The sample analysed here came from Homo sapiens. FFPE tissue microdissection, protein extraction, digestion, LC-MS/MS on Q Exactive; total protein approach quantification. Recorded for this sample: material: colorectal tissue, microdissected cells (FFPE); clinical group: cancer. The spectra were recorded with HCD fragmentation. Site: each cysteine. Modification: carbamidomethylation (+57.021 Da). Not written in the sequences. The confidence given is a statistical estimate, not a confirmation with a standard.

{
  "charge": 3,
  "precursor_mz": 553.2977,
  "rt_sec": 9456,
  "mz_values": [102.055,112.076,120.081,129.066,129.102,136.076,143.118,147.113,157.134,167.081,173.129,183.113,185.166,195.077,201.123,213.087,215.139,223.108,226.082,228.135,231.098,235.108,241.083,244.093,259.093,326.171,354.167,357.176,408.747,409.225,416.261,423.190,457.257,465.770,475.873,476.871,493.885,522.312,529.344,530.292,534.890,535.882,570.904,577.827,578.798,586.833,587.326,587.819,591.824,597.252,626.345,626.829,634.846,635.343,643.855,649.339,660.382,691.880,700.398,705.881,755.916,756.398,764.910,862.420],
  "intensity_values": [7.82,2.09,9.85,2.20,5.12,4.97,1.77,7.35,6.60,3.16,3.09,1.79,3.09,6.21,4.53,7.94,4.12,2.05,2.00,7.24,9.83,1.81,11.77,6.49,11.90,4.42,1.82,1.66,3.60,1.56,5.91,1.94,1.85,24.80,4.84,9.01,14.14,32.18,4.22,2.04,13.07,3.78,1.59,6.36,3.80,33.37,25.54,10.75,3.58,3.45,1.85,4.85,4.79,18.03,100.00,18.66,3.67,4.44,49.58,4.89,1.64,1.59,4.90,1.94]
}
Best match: EEINELNRMIQRL
Certainty: 99%
Modifications: none
Chemical formula: C69H120N22O23S
Precursor error: +5.7 ppm
Matched intensity: 63%
Neutral mass: 1656.871 Da
Identified fragments: 102.055: a1, 226.082: internal NE-H2O, 228.135: internal IN, 231.098: a2, 241.083: b2-H2O, 244.093: internal NE, 259.093: b2, 354.167: b3-H2O, 357.176: internal EIN, 408.747: y6²⁺, 416.261: y3, 457.257: y7-NH3²⁺, 465.770: y7²⁺, 522.312: y8²⁺, 529.344: y4, 577.827: y9-H2O²⁺, 586.833: y9²⁺, 597.252: b5-H2O, 634.846: y10-H2O²⁺, 635.343: y10-NH3²⁺, 643.855: y10²⁺, 660.382: y5, 691.880: y11-NH3²⁺, 700.398: y11²⁺, 755.916: y12-H2O²⁺, 756.398: y12-NH3²⁺, 764.910: y12²⁺